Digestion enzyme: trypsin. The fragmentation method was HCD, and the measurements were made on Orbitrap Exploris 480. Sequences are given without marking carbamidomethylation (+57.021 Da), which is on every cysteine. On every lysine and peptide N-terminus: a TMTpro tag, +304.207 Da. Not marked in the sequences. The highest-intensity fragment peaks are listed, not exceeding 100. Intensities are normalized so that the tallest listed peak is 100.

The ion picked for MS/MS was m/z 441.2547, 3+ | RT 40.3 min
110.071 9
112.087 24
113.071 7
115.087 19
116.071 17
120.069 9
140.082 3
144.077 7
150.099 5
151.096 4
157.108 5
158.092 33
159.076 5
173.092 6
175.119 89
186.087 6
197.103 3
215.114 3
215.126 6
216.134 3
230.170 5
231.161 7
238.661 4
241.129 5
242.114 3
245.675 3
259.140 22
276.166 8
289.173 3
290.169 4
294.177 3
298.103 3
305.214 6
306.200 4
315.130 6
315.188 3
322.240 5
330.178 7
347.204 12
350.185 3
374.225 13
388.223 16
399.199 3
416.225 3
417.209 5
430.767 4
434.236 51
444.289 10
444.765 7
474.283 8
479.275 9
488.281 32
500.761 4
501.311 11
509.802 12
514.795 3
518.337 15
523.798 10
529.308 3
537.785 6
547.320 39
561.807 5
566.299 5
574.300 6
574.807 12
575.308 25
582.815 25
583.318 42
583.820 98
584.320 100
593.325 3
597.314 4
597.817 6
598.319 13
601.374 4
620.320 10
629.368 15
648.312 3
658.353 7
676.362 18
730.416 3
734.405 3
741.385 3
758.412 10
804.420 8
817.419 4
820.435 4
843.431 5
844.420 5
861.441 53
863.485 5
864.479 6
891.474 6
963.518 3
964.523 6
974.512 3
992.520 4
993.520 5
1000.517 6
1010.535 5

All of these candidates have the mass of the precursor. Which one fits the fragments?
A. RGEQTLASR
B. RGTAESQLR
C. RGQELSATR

Option C. Looking at matched b and y ions, we get 7 for A, 5 for B and 14 for C.

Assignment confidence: 99%
Explained peaks: 175.119 y(1) | 276.166 y(2) | 347.204 y(3) | 434.236 y(4) | 547.320 y(5) | 676.362 y(6) | 804.420 y(7) | 861.441 y(8) | 231.161 b(1)++ | 518.337 b(2) | 388.223 b(4)++ | 444.765 b(5)++ | 488.281 b(6)++ | 523.798 b(7)++ | 157.108 y(1)-H2O | 158.092 y(1)-NH3 | 259.140 y(2)-NH3 | 330.178 y(3)-NH3 | 416.225 y(4)-H2O | 417.209 y(4)-NH3 | 529.308 y(5)-H2O | 658.353 y(6)-H2O | 843.431 y(8)-H2O | 844.420 y(8)-NH3 | 501.311 b(2)-NH3 | 629.368 b(3)-NH3 | 315.188 b(3)-NH3++ | 758.412 b(4)-NH3 | 479.275 b(6)-H2O++ | 514.795 b(7)-H2O++ | 159.076 internal-SA | 173.092 internal-AT | 186.087 internal-GQ | 315.130 internal-GQE | 112.087 R-NH3 immonium | 305.214 intact tag